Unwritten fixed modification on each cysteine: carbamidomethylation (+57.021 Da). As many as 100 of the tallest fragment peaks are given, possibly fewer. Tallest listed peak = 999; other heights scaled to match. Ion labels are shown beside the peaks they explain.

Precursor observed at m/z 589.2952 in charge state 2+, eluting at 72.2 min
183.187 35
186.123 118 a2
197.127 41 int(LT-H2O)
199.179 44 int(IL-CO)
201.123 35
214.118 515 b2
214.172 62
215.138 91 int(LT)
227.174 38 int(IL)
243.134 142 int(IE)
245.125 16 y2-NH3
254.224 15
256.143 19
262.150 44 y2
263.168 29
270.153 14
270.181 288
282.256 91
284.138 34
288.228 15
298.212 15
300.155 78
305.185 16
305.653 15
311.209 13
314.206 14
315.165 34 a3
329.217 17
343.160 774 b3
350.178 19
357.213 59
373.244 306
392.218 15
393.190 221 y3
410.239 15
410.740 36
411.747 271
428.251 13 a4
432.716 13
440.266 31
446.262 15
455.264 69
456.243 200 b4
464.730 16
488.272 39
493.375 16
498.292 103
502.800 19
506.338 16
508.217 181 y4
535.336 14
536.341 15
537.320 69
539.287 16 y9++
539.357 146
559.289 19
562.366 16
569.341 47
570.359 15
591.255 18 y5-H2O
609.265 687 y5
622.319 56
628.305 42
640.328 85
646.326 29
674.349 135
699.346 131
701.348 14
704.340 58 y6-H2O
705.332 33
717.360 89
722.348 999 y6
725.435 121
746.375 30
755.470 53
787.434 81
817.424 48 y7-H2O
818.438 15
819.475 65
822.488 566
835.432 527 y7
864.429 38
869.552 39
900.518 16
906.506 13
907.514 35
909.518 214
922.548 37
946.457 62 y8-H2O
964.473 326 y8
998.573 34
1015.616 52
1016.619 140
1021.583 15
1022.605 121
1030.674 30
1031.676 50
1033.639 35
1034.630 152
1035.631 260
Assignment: (+43.01)-GIEILTDMSR, secure
Molecular formula: C48H84N14O18S
Calculated monoisotopic mass: 1176.5809 Da
Share of listed intensity explained: 51%
Bonds covered: 8 of 9
Protein: T-complex protein 1 subunit delta (CCT4, P50991)
Taxon: Homo sapiens
Order not shown by the fragments: S9-R10

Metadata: The sample originates from Homo sapiens. Experimental condition: strain: BT-474; material: cultured breast cancer cells; extract: full proteome, hydrophilic strong anion exchange fractionation; fraction: 9. Peptides were produced with trypsin as the protease. Fragmentation: HCD.